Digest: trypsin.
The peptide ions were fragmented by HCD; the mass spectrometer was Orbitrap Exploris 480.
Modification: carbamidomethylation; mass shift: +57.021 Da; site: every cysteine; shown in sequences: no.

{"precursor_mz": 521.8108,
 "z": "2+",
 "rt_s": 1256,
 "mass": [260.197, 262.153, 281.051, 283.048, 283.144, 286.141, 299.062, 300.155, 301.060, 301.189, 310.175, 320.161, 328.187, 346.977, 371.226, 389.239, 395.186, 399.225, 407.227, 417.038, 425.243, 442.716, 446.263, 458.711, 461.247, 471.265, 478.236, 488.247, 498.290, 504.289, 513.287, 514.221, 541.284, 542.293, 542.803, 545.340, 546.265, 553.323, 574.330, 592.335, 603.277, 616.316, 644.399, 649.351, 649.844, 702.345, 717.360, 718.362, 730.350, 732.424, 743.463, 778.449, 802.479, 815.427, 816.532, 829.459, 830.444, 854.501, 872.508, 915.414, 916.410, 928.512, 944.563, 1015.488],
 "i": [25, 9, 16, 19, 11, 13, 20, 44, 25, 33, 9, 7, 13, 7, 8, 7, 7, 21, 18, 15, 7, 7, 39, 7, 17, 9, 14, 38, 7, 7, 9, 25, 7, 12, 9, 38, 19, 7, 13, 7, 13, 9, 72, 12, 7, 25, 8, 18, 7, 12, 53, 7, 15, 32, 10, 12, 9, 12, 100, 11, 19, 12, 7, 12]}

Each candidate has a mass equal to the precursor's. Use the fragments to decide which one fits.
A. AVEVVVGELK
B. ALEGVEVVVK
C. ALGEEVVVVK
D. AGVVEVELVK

A (AVEVVVGELK).

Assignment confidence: firm, 99%
Interpreted peaks: y2 260.197; int VGE 286.141; b3 300.155; int VEV-18 310.175; int VEV 328.187; y3-18 371.226; y3 389.239; b4 399.225; y4 446.263; b5 498.290; y6 644.399; y7 743.463; y8-18 854.501; y8 872.508